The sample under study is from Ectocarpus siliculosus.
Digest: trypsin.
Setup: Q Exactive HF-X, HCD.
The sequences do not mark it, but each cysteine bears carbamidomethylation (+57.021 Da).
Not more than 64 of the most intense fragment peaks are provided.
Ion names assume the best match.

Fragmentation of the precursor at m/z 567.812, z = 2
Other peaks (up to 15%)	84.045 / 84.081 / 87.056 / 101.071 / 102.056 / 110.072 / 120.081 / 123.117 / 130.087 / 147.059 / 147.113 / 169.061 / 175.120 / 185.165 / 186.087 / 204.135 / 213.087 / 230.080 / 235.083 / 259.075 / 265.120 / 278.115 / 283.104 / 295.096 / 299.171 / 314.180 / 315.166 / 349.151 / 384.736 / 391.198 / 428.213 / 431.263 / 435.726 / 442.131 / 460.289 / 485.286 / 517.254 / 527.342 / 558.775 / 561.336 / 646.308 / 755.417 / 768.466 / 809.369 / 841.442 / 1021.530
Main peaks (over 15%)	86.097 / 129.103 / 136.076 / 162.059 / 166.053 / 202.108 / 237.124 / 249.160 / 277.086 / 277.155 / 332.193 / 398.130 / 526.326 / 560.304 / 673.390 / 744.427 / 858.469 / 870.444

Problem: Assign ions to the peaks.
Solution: 147.11 is y1; 204.14 is y2; 332.19 is y3; 431.26 is y4; 560.30 is y5; 673.39 is y6; 744.43 is y7; 858.47 is y8; 1021.53 is y9; 277.16 is b2; 391.20 is b3; 129.10 is y1-18; 130.09 is y1-17; 315.17 is y3-17; 841.44 is y8-17; 249.16 is a2; 186.09 is NA internal; 278.12 is YN internal; 299.17 is NAL internal; 349.15 is YNA internal; 428.21 is NALE internal; 84.05 is immonium E-18; 84.08 is immonium K-17; 86.10 is immonium L/I; 87.06 is immonium N; 101.07 is immonium Q; 102.06 is immonium E; 136.08 is immonium Y

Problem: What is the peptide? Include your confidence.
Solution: IYNALEVQGK
Reliability: 0.99